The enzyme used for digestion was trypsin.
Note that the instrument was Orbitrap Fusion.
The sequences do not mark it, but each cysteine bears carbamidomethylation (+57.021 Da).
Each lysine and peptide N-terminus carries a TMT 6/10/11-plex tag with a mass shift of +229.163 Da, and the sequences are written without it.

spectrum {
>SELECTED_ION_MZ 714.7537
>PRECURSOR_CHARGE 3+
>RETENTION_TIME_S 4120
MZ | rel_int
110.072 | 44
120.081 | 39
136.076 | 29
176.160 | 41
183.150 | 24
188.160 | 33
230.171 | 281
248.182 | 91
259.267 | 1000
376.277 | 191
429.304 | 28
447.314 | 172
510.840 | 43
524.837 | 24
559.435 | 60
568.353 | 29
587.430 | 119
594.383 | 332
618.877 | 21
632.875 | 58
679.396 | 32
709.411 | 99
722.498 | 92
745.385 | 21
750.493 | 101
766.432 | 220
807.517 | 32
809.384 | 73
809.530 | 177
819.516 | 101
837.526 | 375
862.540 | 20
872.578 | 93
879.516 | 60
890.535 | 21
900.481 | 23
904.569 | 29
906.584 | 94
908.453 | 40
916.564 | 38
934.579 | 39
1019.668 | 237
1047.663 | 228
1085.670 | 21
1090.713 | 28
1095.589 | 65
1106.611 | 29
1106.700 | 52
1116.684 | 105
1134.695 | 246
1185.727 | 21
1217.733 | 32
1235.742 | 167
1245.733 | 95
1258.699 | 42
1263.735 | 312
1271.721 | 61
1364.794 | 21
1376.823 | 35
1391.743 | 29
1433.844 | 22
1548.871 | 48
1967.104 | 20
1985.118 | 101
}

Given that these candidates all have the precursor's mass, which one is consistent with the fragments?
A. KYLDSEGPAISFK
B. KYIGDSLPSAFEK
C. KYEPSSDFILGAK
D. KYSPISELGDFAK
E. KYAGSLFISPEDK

The answer is KYSPISELGDFAK, option D. Match counts for b and y ions: 3 for A, 4 for B, 5 for C, 17 for D and 3 for E.

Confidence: firm, 99%
Peak annotations: imm. F at 120.08; imm. Y at 136.08; cleaved tag at 230.17; y1 at 376.28; y2-H2O at 429.30; y2 at 447.31; a1 at 559.44; b1 at 587.43; y3 at 594.38; y4 at 709.41; a2 at 722.50; b2 at 750.49; y5 at 766.43; a3 at 809.53; b3-H2O at 819.52; b3 at 837.53; y6 at 879.52; a4 at 906.58; b4-H2O at 916.56; b4 at 934.58; a5 at 1019.67; b5 at 1047.66; y8 at 1095.59; a6 at 1106.70; b6-H2O at 1116.68; b6 at 1134.70; a7 at 1235.74; b7-H2O at 1245.73; b7 at 1263.74; b8 at 1376.82; b9 at 1433.84; b10 at 1548.87